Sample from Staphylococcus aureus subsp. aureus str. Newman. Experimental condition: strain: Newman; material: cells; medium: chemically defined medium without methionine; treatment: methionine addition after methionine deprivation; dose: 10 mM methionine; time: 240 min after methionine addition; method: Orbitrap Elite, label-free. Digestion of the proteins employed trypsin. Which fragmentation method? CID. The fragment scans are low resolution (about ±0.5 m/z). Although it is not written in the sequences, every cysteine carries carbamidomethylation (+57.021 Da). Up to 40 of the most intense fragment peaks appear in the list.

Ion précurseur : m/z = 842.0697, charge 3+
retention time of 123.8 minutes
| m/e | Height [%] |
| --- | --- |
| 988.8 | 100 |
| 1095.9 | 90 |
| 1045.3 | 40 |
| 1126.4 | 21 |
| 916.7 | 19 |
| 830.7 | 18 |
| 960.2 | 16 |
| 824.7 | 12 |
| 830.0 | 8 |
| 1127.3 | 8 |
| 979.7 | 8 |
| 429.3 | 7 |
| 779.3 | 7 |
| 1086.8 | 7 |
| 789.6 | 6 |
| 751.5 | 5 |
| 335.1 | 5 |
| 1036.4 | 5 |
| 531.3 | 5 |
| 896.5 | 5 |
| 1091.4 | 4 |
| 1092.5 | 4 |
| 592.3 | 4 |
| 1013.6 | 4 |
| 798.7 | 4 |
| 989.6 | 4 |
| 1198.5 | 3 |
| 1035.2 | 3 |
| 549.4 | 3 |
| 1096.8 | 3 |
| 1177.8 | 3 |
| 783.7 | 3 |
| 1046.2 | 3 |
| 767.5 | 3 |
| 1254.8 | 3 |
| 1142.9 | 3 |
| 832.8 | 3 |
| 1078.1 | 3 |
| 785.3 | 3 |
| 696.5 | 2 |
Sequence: no reliable match
Precursor neutral mass: 2523.187 Da